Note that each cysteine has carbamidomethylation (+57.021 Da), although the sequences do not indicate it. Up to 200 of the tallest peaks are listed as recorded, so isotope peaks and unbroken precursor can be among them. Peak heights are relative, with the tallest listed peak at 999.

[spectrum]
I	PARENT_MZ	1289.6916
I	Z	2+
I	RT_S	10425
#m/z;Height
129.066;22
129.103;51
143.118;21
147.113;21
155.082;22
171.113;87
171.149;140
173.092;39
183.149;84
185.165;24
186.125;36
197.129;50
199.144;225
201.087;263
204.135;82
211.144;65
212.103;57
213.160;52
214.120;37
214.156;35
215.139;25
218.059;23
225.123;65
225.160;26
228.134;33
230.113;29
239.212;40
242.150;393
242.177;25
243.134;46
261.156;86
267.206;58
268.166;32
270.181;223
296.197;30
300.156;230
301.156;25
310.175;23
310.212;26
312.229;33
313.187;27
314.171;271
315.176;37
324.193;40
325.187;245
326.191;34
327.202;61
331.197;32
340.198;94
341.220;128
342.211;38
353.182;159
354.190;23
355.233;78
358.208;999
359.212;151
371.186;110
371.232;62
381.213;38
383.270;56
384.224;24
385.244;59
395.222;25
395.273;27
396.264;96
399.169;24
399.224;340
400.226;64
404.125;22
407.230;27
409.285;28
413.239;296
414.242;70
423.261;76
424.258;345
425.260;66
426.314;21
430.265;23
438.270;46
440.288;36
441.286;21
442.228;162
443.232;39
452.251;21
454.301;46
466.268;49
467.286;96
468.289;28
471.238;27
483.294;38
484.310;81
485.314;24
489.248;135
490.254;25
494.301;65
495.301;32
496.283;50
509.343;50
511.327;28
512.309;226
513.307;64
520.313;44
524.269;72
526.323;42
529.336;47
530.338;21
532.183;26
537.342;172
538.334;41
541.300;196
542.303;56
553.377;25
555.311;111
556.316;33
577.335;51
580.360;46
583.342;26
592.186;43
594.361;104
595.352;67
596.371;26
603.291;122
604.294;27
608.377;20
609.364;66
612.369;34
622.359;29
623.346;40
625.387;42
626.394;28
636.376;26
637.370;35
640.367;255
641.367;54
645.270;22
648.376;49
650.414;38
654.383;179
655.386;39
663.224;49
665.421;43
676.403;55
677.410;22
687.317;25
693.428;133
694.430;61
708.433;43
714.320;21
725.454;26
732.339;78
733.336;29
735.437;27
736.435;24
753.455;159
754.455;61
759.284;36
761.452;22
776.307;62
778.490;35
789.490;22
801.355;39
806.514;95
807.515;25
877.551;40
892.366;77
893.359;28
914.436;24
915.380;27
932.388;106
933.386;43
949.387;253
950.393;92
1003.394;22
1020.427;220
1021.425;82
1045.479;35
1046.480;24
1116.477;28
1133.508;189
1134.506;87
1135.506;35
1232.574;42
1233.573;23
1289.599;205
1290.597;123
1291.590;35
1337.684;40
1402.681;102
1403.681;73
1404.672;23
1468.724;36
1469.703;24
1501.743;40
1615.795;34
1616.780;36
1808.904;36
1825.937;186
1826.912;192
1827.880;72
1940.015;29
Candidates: {"VVAELQLPINVIGVLAGCENMPGGK": "99%"}
Modified residues: only the fixed ones | Molecular formula: C113H192N30O34S2 | Calculated monoisotopic mass: 2577.3659 Da | Error: +1.1 ppm | Bond coverage: 21 of 24 | Source protein: Probable cytosol aminopeptidase (pepA, B4F2N1) | Residues: 305-329 | Protein's organism: Proteus mirabilis | Observed mass: 2577.369 Da | Order taken from the database: P8-I9, I12-G13
Fragment matches: y4 = 358.208, LAG internal = 242.150, PINV internal = 424.258, b4 = 399.224, VAEL internal = 413.239, AEL internal = 314.171, b6 = 640.367, y9 = 949.387, PIN internal = 325.187, VAE internal = 300.156, b5 = 512.309, b2 = 199.144, b3 = 270.181, y10 = 1020.427, y11 = 1133.508, y18 = 1825.937, PINVI internal = 537.342, AELQ internal = 442.228, b7 = 753.455, y4 iso1 = 359.212, a2 = 171.149, y5 = 489.248, GVLA internal = 341.220, y6 = 603.291, PINVIG internal = 594.361, y14 = 1402.681, y4-H2O = 340.198, y9 iso1 = 950.393, y11 iso1 = 1134.506, y3 = 261.156, y2 = 204.135, y10 iso1 = 1021.425, a5 = 484.310, LQL internal = 355.233, y7 = 732.339, y8 = 892.366, y14 iso1 = 1403.681, VAEL internal iso1 = 414.242, PINV internal iso1 = 425.260, b5-H2O = 494.301, b4 iso1 = 400.226, a4 = 371.232, INV internal = 327.202, b7 iso1 = 754.455, PGG internal = 212.103, b6 iso1 = 641.367, y1-H2O = 129.103, LPIN internal = 438.270, y12 = 1232.574, b6-NH3 = 623.346, y15 = 1501.743, AELQ internal iso1 = 443.232, b4-H2O = 381.213, AEL internal iso1 = 315.176, y2-H2O = 186.125, y18-NH3 = 1808.904, INVI internal = 440.288, y11 iso2 = 1135.506, y16 = 1615.795, a6 = 612.369, PIN internal iso1 = 326.191, b5-H2O iso1 = 495.301, b6-H2O = 622.359, y7 iso1 = 733.336, y11-NH3 = 1116.477, y6 iso1 = 604.294, b7-H2O = 735.437, a7 = 725.454, y5 iso1 = 490.254, VAE internal iso1 = 301.156, a5 iso1 = 485.314, NVIG internal = 384.224, b7-H2O iso1 = 736.435, y12 iso1 = 1233.573, y10-NH3 = 1003.394, CEN internal = 404.125, y7-H2O = 714.320, y1 = 147.113

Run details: Species listed for the study: Candida albicans and Proteus mirabilis HI4320. Cleaved with trypsin. Spectra from Q Exactive HF.